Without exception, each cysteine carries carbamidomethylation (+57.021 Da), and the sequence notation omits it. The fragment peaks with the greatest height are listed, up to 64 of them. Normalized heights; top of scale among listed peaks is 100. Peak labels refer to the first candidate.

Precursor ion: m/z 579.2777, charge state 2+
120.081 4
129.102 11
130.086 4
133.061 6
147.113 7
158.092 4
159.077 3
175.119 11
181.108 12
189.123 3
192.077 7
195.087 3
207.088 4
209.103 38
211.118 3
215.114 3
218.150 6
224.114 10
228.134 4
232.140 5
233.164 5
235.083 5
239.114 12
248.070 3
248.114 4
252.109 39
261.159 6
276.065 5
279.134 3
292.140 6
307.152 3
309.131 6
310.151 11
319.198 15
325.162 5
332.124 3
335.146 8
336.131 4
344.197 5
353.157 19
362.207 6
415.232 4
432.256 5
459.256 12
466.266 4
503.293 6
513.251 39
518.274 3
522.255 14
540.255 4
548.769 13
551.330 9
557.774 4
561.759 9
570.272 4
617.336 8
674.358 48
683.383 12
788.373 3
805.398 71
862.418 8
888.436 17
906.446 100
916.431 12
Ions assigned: 175.119 y(1) | 232.140 y(2) | 432.256 y(4) | 503.293 y(5) | 617.336 y(6) | 674.358 y(7) | 805.398 y(8) | 906.446 y(9) | 522.255 y(10)^2+ | 252.109 b(2) | 353.157 b(3) | 158.092 y(1)-17 | 215.114 y(2)-17 | 415.232 y(4)-17 | 788.373 y(8)-17 | 888.436 y(9)-18 | 513.251 y(10)-18^2+ | 335.146 b(3)-18 | 224.114 a(2) | 325.162 a(3) | 570.272 p-18^2+ | 211.118 HT-28 internal | 239.114 HT internal
Putative IDs: {"[+43.0058]-AHTMGNATVGR": "99%"}
Mods: carbamylation on the N-terminus
Elemental formula: C45H76N18O16S
Cleavages seen: 9 of 10
From protein: Lamina-associated polypeptide 2, isoform alpha (TMPO, P42166)
Protein's organism: Homo sapiens
Residues the ladder does not order: T8-V9

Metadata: The specimen is from Homo sapiens. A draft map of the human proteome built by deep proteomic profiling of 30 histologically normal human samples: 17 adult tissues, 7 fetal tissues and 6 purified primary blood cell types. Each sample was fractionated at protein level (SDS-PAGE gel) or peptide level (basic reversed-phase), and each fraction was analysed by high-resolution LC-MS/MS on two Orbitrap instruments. Sample details: clinical group: histologically normal; time: adult; material: CD4+ T cells; extract: basic reversed-phase peptide fractionation; method: basic reversed-phase fractionation, LTQ Orbitrap Elite; fraction: 22. Precursors were fragmented using HCD.